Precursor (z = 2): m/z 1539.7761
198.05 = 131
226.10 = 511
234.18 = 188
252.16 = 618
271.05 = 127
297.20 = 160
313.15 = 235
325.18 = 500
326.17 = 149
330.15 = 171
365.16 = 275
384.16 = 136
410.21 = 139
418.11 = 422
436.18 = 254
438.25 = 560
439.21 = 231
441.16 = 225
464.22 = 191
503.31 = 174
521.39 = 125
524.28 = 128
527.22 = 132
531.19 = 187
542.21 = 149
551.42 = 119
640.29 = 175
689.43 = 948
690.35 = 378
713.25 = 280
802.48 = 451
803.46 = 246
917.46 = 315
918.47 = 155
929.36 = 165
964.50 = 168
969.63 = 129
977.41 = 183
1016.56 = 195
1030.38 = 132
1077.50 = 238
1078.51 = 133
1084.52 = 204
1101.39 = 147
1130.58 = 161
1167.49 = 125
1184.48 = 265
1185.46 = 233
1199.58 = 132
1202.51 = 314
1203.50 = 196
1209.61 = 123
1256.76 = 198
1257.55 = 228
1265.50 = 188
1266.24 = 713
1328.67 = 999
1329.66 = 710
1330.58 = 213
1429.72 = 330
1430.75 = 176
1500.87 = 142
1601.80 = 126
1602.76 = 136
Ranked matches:
1. FSNSIPQSQTGNSETATPTNVDLPQVIPK(+8), probability 99%
Modifications: a heavy SILAC label on K29
Chemical formula: C126[13C]6H212N34[15N]2O48
Calculated mass: 3077.5397 Da
Intensity explained: 48%
Cleavages seen: 14 of 28
Protein match: 28S rRNA (cytosine(4447)-C(5))-methyltransferase (NOP2, P46087)
Protein positions: 587-615
Observed mass: 3077.538 Da
Peak assignments: 252.16: y2, 365.16: y3, 464.22: y4, 689.43: y6, 802.48: y7, 917.46: y8, 1016.56: y9, 1130.58: y10, 1328.67: y12, 1429.72: y13, 1500.87: y14, 1601.80: y15, 1265.50: y24²⁺, 436.18: b4, 234.18: y2-H2O, 1256.76: y24-H2O²⁺, 418.11: b4-H2O, 531.19: b5-H2O, 690.35: y6 13C, 803.46: y7 13C, 918.47: y8 13C, 1329.66: y12 13C, 1430.75: y13 13C, 1602.76: y15 13C

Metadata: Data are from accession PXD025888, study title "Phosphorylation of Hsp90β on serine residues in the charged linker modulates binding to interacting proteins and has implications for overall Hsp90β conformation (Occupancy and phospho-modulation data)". Sample source (organism): Homo sapiens. Recorded on Orbitrap Fusion. Fragment masses are of low resolution, good to about 0.5 m/z.